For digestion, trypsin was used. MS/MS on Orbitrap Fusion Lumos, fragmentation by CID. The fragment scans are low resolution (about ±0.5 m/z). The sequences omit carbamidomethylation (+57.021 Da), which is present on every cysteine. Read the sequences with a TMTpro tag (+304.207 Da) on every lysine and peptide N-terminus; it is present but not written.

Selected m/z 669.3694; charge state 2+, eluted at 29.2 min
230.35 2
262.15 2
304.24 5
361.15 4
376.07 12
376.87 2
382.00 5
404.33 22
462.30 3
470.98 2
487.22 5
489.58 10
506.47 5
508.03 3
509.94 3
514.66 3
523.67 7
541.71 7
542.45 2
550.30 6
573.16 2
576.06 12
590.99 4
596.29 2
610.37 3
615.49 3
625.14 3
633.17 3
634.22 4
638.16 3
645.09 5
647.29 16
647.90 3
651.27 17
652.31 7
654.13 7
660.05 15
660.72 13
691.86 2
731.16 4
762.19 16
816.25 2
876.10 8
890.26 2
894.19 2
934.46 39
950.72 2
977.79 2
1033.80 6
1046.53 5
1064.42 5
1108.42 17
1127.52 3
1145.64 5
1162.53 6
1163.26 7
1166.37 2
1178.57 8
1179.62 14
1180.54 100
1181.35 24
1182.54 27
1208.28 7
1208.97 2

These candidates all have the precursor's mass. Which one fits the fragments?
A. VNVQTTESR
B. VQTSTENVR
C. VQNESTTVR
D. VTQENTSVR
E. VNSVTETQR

It is D, VTQENTSVR.

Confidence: 99%
Peaks accounted for: 361.15 [y3]; 376.07 [a1]; 404.33 [b1]; 487.22 [b2-H2O]; 576.06 [y5]; 633.17 [b3]; 660.05 [p-H2O++]; 762.19 [b4]; 816.25 [y7-NH3]; 876.10 [b5]; 934.46 [y8]; 1064.42 [b7]